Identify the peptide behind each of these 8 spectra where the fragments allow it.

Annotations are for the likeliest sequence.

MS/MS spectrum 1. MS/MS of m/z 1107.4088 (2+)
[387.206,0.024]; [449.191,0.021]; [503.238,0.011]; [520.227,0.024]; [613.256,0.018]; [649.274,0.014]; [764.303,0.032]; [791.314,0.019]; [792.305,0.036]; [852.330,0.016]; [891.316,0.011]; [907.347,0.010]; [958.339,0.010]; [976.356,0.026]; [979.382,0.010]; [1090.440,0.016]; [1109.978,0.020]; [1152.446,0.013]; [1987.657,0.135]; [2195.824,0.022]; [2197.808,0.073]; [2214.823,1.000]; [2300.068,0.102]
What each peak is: b3 at 387.206 | y3 at 449.191 | y4 at 520.227 | y5 at 649.274 | y6 at 764.303 | y8 at 979.382 | y17 at 1987.657
Proposed sequence: LLC[Carbamidomethyl]N[Deamidated]GDNDC[Carbamidomethyl]GDQSDEANC[Carbamidomethyl]R
Match confidence: favoured
Could also be: LLC[Carbamidomethyl]NGDN[Deamidated]DC[Carbamidomethyl]GDQSDEANC[Carbamidomethyl]R, outside chance
The site of the modification is ambiguous.

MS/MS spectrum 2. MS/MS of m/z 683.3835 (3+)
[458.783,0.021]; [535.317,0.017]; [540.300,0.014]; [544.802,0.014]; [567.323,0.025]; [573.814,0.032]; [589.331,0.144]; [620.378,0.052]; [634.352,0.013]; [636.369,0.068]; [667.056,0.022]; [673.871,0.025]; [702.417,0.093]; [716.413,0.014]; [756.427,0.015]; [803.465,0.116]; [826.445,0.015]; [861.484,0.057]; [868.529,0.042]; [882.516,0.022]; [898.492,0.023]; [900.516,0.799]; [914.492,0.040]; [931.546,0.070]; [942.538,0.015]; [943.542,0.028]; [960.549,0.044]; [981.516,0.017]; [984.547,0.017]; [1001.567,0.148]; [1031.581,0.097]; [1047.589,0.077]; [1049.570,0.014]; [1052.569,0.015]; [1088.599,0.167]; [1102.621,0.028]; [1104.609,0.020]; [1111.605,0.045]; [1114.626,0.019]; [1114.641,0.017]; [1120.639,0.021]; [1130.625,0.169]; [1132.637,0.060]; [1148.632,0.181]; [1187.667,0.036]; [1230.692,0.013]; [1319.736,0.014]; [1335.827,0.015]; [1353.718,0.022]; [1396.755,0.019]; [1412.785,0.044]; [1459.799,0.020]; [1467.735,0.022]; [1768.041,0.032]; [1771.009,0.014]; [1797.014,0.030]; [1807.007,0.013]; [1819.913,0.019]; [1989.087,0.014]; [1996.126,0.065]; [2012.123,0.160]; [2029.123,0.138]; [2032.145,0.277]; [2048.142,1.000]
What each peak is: none
Proposed sequence: no confident match

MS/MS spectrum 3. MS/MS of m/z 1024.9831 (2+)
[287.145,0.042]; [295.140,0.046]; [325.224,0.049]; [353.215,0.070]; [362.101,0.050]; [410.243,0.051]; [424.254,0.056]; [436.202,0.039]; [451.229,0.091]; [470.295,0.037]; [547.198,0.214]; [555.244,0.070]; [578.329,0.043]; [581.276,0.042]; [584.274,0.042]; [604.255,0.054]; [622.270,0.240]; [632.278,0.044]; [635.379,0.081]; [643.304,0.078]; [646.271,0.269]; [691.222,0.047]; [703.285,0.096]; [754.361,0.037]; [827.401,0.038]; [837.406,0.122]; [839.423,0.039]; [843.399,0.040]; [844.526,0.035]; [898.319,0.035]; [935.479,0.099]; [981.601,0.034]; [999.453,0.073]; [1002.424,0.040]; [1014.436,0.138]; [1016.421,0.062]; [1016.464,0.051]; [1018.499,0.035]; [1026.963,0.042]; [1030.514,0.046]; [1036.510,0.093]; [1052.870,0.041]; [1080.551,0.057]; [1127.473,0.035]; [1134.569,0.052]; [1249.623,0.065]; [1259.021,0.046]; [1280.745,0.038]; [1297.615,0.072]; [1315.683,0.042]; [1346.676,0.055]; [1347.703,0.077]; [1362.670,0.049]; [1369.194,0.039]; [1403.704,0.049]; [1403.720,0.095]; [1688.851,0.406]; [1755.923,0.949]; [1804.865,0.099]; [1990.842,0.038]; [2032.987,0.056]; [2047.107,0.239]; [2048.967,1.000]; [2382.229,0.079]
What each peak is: int(PGVV) at 353.215 | y4-H2O at 470.295 | b5 at 547.198 | y5 at 635.379 | b6 at 646.271 | b7 at 703.285 | parent-NH3++ at 1016.464 | y11 at 1249.623 | y12 at 1346.676 | y13 at 1403.704 | y17 at 1755.923 | parent at 2048.967
Proposed sequence: C[Cysteinyl]APGVVGPAEADIDFDIIK
Match confidence: uncertain

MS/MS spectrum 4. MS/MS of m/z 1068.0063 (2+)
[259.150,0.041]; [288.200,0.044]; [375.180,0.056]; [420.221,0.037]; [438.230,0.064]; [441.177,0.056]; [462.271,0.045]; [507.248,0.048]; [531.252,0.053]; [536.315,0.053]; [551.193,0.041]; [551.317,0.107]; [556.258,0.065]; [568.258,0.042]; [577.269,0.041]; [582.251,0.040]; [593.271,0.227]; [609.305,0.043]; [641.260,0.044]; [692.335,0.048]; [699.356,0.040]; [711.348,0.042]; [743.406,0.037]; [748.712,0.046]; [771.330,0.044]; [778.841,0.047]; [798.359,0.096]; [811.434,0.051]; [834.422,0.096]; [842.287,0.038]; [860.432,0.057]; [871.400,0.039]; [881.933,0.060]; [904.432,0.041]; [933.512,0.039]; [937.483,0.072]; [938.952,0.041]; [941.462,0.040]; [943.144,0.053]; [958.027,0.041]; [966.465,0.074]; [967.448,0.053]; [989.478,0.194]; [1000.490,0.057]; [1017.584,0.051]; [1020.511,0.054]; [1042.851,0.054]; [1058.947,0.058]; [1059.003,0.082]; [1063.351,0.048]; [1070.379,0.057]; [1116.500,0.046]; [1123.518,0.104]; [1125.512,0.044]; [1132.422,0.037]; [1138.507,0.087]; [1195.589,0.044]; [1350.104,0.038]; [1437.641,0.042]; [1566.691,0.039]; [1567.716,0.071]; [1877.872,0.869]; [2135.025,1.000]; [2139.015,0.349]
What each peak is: b5-H2O at 438.230 | b6-H2O at 551.317 | int(PTIQ[Deamidated]D) at 556.258 | y5 at 593.271 | y7 at 834.422 | b9 at 941.462 | parent-H2O++ at 1059.003 | y10 at 1123.518 | y13 at 1437.641 | y14 at 1566.691 | y17 at 1877.872
Proposed sequence: ASVPTIQ[Deamidated]DQASAMQLSQC[Carbamidomethyl]AK
Match confidence: favoured

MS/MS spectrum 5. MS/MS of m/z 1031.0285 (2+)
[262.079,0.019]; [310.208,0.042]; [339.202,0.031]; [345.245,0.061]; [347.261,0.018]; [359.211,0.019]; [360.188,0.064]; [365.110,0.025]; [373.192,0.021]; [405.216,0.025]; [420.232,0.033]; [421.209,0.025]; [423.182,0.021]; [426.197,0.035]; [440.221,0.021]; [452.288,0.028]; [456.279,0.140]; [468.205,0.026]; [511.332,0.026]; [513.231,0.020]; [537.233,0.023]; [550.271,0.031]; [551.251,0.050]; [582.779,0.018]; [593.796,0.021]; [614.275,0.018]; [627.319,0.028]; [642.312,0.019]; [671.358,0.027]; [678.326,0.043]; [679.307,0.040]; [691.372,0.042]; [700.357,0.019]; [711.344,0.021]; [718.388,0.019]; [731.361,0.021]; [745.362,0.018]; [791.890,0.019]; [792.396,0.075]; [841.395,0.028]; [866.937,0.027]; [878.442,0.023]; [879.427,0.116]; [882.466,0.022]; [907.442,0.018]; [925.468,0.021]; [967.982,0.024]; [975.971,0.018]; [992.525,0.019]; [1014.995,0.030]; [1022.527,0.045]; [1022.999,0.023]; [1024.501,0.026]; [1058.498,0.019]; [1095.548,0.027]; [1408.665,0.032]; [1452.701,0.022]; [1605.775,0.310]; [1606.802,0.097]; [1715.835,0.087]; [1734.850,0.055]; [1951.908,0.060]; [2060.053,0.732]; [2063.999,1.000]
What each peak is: b3-H2O at 310.208 | int(LQP) at 339.202 | int(LQM) at 373.192 | int(PVDN) at 426.197 | b4 at 456.279 | int(PVDNS) at 513.231 | y5 at 551.251 | y6 at 679.307 | y7 at 792.396 | y8 at 879.427 | y9 at 992.525 | parent-NH3++ at 1022.527 | y15 at 1605.775 | y16-H2O at 1715.835
Proposed sequence: LTLQPVDNSTISLQMGTN[Deamidated]K
Match confidence: uncertain

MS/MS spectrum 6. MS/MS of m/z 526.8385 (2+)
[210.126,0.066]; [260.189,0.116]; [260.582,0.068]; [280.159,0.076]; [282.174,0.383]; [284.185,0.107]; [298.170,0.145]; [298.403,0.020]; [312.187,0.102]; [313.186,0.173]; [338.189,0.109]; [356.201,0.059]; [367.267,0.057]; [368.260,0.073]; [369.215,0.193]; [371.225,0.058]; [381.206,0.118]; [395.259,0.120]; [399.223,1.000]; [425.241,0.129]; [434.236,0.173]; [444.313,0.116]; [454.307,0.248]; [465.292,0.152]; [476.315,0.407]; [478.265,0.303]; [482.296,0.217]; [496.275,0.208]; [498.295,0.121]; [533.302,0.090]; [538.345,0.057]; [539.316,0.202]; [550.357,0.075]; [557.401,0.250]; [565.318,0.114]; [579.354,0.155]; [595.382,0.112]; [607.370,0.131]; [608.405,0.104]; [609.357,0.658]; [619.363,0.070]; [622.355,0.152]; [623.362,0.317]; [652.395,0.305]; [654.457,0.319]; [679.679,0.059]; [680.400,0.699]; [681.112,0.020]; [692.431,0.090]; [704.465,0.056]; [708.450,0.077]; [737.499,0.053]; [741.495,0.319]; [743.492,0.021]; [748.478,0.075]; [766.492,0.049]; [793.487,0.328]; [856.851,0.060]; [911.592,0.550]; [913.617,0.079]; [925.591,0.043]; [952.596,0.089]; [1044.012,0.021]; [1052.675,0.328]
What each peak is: none
Proposed sequence: no confident match

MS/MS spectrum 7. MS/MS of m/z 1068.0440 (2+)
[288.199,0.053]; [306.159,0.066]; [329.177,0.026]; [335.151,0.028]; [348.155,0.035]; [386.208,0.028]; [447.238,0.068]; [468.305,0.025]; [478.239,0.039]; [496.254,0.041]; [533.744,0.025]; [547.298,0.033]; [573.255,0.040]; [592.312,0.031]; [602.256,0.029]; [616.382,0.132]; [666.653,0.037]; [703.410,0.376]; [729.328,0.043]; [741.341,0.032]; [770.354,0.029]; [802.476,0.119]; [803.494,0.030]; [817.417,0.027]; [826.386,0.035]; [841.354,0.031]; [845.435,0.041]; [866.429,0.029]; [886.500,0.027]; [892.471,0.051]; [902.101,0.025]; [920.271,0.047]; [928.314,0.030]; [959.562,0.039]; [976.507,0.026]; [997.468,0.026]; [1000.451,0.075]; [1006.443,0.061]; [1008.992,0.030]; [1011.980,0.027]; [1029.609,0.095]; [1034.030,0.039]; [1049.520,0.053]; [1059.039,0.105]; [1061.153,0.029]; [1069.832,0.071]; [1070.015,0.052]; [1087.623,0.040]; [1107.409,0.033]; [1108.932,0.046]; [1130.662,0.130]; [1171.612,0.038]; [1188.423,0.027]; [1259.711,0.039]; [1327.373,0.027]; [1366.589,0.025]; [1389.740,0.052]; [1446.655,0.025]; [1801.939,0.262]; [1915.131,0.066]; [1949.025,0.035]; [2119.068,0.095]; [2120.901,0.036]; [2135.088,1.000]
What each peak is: y2 at 288.199 | a2 at 306.159 | b3 at 447.238 | b5-NH3 at 602.256 | y5 at 616.382 | y6 at 703.410 | b6-H2O at 729.328 | y7 at 802.476 | y17-H2O++ at 892.471 | y10 at 1029.609 | parent-H2O++ at 1059.039 | y11 at 1130.662 | y12 at 1259.711 | y17 at 1801.939 | y18 at 1949.025 | parent at 2135.088
Proposed sequence: WFLN[Deamidated]GQEETAGVVSTNLIR
Match confidence: probable
Molecular formula: C95H147N25O31

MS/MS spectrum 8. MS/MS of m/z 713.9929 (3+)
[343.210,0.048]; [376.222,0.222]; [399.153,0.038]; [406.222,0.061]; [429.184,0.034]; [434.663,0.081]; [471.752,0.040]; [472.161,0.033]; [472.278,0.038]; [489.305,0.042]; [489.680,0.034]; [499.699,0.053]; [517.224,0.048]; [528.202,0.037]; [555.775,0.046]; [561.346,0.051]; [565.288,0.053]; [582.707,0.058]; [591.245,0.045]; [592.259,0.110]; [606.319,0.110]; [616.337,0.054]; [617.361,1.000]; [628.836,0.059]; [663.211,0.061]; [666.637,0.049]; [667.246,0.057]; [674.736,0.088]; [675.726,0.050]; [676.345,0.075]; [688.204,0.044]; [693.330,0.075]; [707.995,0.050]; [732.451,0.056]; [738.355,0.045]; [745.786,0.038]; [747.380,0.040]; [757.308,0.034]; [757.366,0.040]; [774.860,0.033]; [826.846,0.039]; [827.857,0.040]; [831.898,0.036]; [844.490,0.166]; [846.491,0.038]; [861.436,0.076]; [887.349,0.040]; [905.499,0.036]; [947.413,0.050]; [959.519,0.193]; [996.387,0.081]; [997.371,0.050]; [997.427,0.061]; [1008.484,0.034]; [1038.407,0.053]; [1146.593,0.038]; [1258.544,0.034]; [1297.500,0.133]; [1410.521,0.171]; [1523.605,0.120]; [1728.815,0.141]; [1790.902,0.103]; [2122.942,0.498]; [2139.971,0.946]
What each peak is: y3 at 376.222 | y9-NH3++ at 471.752 | y4-NH3 at 472.278 | y4 at 489.305 | b7-NH3++ at 489.680 | b8-NH3++ at 582.707 | b4 at 592.259 | y6 at 617.361 | parent-H2O+++ at 707.995 | y13++ at 774.860 | y8 at 844.490 | y9 at 959.519 | b16++ at 997.427 | b10 at 1410.521 | b11 at 1523.605 | parent at 2139.971
Proposed sequence: C[Cysteinyl]QKIC[Carbamidomethyl]DQWDNLGALTQK
Match confidence: probable
Molecular formula: C88H142N26O30S3

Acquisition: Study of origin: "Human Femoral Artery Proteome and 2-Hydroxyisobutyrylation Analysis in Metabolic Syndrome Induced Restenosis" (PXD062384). Sampled organism(s): Homo sapiens. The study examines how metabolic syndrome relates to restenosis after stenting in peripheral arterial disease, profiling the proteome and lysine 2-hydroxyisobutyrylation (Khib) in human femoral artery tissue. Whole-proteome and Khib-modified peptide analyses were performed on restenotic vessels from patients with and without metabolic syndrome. Digestion protease: trypsin. MS instrument: timsTOF Pro. Where isotope peaks gave a fragment's charge, it was converted to its singly charged m/z.